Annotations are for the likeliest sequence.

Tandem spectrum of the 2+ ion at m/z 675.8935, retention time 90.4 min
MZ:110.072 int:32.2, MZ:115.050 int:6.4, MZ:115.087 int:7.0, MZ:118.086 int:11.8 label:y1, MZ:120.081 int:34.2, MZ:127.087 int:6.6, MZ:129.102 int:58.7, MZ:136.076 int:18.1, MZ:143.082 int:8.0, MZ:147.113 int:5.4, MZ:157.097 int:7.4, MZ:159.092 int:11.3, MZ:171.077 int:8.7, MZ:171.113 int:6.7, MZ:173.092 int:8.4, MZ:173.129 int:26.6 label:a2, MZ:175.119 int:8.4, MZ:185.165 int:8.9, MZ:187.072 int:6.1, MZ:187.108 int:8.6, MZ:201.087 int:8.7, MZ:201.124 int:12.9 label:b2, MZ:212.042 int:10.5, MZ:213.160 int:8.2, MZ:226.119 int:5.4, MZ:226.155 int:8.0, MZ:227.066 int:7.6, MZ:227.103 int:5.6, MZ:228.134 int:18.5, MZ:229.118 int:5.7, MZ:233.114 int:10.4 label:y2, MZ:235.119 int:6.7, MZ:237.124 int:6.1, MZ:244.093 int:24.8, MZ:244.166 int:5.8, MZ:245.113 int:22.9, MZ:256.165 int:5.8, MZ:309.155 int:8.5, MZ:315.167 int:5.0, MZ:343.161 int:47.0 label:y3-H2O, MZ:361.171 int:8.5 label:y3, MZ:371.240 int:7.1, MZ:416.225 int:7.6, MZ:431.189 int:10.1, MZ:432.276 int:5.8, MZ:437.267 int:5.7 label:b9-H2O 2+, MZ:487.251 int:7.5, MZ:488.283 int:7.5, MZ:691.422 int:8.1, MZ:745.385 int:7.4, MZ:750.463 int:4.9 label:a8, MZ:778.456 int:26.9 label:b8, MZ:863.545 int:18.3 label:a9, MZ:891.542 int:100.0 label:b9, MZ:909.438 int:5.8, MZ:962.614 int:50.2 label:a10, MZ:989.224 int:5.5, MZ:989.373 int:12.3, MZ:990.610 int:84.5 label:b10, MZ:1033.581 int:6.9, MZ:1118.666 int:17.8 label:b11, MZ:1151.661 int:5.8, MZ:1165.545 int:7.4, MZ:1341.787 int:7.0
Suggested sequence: TVGPRGPLLVQDV [near certain, 99%]
PTMs: none
Formula: C60H103N17O18
Monoisotopic mass: 1349.7667 Da
Precursor error: +4.3 ppm
Matched intensity: 45%
Bonds covered: 6 of 12
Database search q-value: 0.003

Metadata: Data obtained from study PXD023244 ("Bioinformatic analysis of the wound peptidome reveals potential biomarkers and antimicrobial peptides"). The sample originates from Homo sapiens. Wound fluid mixed with 8 M urea plus RapiGest, 30 kDa cut-off filtration, filtrate peptides analysed by C18 nanoLC-MS/MS on Orbitrap Fusion or Q Exactive HF-X, top-20 data-dependent acquisition, label free. Recorded for this sample: material: wound fluid; method: Q Exactive HF-X, label free, data-dependent acquisition. No protease step here; the peptides were measured undigested.